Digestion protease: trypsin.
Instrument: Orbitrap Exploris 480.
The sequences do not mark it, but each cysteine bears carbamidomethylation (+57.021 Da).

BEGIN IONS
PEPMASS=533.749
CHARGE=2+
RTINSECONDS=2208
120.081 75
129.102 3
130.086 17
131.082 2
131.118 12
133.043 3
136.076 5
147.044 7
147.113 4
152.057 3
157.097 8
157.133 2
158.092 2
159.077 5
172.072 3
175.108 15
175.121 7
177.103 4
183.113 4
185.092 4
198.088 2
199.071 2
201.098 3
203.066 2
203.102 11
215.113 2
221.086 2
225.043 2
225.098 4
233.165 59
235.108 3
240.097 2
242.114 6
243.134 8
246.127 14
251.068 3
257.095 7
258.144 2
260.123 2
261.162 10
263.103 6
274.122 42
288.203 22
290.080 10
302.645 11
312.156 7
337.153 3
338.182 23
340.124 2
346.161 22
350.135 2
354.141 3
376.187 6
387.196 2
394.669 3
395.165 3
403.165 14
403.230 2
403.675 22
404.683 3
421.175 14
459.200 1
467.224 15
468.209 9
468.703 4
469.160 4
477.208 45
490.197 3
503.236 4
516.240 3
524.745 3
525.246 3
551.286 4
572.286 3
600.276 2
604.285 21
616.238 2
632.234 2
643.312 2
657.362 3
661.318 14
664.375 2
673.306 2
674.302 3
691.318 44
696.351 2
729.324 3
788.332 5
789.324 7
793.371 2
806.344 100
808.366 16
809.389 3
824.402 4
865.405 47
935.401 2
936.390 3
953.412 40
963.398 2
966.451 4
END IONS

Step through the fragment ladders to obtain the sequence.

The uncharged mass of the precursor at m/z 533.749 (2+) is 1065.483 Da.

The y-ion series, read from the C-terminus, with a start of 19.018 (water plus a proton):
y1 175.121: +156.103 = R
y2 338.182: +163.061 = Y
y3 467.224: +129.042 = E
y4 604.285: +137.061 = H
y5 691.318: +87.033 = S
y6 806.344: +115.026 = D
y7 953.412: +147.068 = F
Whole peptide (MH+) minus the last y ion: 113.08 = L/I

Starting from a proton (1.007), the b series reads from the N-terminus:
b2 261.162: +260.155 = a gap consistent with F + L/I
b3 376.187: +115.025 = D
b5 600.276: +224.089 = a gap consistent with H + S
b6 729.324: +129.048 = E
MH+ - H2O - last b ion: 319.16 = a gap consistent with R + Y

Peptide match LFDSHEYR; calc. mass 1065.488 Da. These steps cannot tell L from I.

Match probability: 0.99
Assignments:
y6: 806.344
immonium F: 120.081
a2: 233.165
y7++: 477.208
y5: 691.318
y7: 953.412
y2: 338.182
y5++: 346.161
y6++: 403.675
y4: 604.285
y3: 467.224
y4++: 302.645
b2: 261.162
y7-H2O++: 468.209
y1: 175.121
y6-NH3: 789.324
b3: 376.187
int. FD: 263.103
immonium Y: 136.076
y6-H2O: 788.332
int. SH: 225.098
a5: 572.286
y6-H2O++: 394.669
int. FD-CO: 235.108
y6-NH3++: 395.165
y5-H2O++: 337.153
y7-NH3: 936.390
b6: 729.324
p-H2O++: 524.745
int. SHE: 354.141
y1-NH3: 158.092
y7-H2O: 935.401
int. DSH: 340.124
y5-H2O: 673.306
int. DS: 203.066
b5: 600.276
int. FDS: 350.135